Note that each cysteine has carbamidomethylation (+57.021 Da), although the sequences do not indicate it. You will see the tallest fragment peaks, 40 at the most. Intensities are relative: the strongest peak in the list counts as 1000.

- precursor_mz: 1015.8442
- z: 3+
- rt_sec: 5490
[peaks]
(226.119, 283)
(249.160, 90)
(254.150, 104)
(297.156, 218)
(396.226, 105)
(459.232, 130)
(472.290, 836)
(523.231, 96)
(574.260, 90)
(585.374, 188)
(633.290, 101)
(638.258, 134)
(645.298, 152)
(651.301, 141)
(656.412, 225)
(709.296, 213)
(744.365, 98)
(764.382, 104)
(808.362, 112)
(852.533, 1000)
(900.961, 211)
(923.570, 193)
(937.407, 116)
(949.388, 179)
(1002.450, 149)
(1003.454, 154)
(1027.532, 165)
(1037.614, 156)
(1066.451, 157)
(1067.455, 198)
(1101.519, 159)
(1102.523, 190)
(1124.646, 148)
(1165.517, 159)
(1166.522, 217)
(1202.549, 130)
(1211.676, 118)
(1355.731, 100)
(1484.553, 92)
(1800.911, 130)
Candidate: YIASSELPMPGVPSSSSGSSSNAPVALPISR
Reliability: 90%
Mods: none
Elemental formula: C131H213N35O46S
Explained intensity: 53%
Backbone bonds with an ion: 13 of 30
Assigned peaks:
249.160  a2
254.150  internal PGV
472.290  y4
585.374  y5
633.290  b6-H2O
651.301  b6
656.412  y6
764.382  b7
852.533  y8
900.961  y19²⁺
923.570  y9
1027.532  y22²⁺
1037.614  y10
1124.646  y11
1211.676  y12
1355.731  y14
1800.911  y19

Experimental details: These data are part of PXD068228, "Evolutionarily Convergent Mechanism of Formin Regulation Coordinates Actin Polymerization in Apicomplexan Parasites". Species: Toxoplasma gondii ME49. The sample: strain: ME49; extract: in-gel tryptic digest. Proteolytic enzyme: trypsin. The peptides were measured on Orbitrap Eclipse.